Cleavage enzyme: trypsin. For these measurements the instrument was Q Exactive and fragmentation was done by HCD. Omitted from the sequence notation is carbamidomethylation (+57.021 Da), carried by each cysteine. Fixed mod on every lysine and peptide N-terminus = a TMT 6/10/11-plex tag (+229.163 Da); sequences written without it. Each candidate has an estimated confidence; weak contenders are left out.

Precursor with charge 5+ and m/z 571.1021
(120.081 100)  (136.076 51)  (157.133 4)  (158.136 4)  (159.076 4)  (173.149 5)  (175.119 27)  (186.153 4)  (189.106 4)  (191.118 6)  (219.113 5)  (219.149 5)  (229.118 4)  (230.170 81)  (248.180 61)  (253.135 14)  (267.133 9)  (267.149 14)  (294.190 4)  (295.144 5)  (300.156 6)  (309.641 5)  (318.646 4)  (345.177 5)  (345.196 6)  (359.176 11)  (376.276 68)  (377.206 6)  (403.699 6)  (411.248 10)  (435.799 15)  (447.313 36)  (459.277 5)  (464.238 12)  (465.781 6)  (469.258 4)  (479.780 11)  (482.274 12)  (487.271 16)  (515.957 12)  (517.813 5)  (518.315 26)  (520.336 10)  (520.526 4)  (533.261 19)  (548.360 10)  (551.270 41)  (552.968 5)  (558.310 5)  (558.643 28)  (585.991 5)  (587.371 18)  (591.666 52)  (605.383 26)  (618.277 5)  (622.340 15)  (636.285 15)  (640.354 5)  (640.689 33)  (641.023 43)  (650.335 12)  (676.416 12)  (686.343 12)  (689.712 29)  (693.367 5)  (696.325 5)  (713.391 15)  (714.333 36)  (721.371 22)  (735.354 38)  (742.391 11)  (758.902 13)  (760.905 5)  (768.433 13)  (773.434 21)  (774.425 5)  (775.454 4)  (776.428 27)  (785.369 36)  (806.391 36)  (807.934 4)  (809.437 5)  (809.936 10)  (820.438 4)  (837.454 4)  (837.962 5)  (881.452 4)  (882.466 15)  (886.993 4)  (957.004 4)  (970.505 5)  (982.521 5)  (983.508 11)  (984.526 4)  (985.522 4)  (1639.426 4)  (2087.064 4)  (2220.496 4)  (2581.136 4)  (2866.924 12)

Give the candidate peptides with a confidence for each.
M(+15.99)SSYAFFVQTCREEHKK - secure

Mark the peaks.
120.08 [immonium F], 136.08 [immonium Y], 230.17 [intact tag], 376.28 [y1], 377.21 [b1], 435.80 [y3^2], 464.24 [b2], 482.27 [y7^3], 487.27 [b3-CH4SO], 515.96 [y8^3], 533.26 [b3-H2O], 551.27 [b3], 558.64 [y9^3], 591.67 [y10^3], 640.69 [y11^3], 641.02 [y11^3 13C], 650.34 [b4-CH4SO], 689.71 [y12^3], 696.33 [b4-H2O], 713.39 [y13^3], 714.33 [b4], 721.37 [b5-CH4SO], 773.43 [y8^2], 785.37 [b5], 837.45 [y9^2], 837.96 [y9^2 13C], 886.99 [y10^2]

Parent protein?
High mobility group protein B1 (HMGB1, P09429), residues 13 to 29; number of other genes with the same peptide: 2.